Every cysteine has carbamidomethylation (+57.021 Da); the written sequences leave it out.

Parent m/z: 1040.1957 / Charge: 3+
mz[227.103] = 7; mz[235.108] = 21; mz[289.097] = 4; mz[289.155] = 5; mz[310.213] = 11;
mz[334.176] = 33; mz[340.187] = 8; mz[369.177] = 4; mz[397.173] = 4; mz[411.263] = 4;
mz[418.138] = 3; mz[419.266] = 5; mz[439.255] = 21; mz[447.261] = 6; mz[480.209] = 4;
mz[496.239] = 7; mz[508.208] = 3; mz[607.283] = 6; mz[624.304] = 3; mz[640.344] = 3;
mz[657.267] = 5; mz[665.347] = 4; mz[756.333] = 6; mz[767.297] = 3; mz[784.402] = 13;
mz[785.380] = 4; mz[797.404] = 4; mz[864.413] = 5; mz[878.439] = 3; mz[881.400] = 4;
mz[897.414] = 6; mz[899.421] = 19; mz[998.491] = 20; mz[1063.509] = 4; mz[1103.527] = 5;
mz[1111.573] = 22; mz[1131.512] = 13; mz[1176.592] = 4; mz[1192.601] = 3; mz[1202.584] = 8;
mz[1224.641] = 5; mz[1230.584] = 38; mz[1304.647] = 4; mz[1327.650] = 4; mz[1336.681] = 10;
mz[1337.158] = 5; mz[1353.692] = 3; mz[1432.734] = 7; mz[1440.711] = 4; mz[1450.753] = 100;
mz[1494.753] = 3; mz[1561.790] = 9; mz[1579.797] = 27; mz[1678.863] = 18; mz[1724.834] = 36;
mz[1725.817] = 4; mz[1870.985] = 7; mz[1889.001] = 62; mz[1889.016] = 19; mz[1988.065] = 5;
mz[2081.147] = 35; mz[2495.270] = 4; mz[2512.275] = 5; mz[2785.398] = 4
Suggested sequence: YAVICQEN(-17.03)GLVPIVEPEILVDGSHDIQK
Reliability: uncertain, 60%
Next best: YAVICQ(-17.03)ENGLVPIVEPEILVDGSHDIQK (outside chance, 10%)
Marked peaks (first sequence):
- y5, 640.344
- y7, 784.402
- y8, 899.421
- y9, 998.491
- y10, 1111.573
- y12, 1353.692
- y13, 1450.753
- y14, 1579.797
- y15, 1678.863
- y17, 1889.001
- y18, 1988.065
- y23, 2512.275
- y24(2+), 1336.681
- y25, 2785.398
- b2, 235.108
- b3, 334.176
- b4, 447.261
- b5, 607.283
- b10, 1131.512
- b11, 1230.584
- b12, 1327.650
- b13, 1440.711
- y8-H2O, 881.400
- y13-H2O, 1432.734
- y14-H2O, 1561.790
- y17-H2O, 1870.985
- y23-NH3, 2495.270
- a4, 419.266
- a11, 1202.584
- int(EP), 227.103
- int(CQ), 289.097
- int(LVP), 310.213
- int(PEI), 340.187
- int(EN(-17.03)GL), 397.173
- int(CQE), 418.138
- int(PIVE), 439.255
- int(PIVEPE), 665.347

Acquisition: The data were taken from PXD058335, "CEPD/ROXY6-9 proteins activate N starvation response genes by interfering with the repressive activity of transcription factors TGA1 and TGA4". Species of origin: Arabidopsis thaliana. Recorded for this sample: strain: Col-0; material: root; treatment: biotin 150 µM, 1 h; extract: streptavidin pull-down of biotinylated proteins. Digestion of the proteins employed trypsin. Acquired on Q Exactive HF. Fragments with a clear isotope pattern were recalculated as singly charged ions.